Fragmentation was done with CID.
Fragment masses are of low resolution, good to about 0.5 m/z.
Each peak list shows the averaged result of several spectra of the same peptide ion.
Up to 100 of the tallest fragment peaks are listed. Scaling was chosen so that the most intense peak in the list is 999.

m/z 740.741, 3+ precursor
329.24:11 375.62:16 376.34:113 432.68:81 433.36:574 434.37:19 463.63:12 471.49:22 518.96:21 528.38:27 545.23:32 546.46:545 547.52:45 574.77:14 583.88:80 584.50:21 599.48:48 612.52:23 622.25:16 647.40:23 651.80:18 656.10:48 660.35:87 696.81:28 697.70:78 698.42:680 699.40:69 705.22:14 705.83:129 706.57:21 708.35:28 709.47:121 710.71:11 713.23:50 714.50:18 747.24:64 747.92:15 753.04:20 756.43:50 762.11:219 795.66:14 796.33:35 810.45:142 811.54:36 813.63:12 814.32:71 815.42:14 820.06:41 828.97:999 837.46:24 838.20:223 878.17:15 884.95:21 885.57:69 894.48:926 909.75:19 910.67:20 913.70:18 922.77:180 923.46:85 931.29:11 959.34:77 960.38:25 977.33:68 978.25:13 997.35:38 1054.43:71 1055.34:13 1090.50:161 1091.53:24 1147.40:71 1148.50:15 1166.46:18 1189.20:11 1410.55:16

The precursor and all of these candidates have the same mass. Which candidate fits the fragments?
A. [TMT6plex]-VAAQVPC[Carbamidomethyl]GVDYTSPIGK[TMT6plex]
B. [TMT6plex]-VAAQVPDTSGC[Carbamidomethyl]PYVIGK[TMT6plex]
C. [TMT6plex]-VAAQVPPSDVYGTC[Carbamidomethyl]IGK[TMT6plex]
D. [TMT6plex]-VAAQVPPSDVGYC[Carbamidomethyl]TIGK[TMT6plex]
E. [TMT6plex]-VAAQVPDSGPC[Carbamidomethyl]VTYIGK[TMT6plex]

E = [TMT6plex]-VAAQVPDSGPC[Carbamidomethyl]VTYIGK[TMT6plex].

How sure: confident
Peak identities: y1+ (376.34) | y2+ (433.36) | y3+ (546.46) | y4+ (709.47) | y5+ (810.45) | y8++ (583.88) | y9++ (612.52) | y10++ (656.10) | y12++ (762.11) | b4+ (599.48) | b5+ (698.42) | b7+ (910.67) | b12++ (705.83) | b13++ (756.43) | b14++ (838.20) | b15++ (894.48) | b16++ (922.77) | b9-H2O++ (518.96) | b14-H2O++ (828.97) | b15-H2O++ (885.57) | y2+ iso1 (434.37) | y3+ iso1 (547.52) | b5+ iso1 (699.40)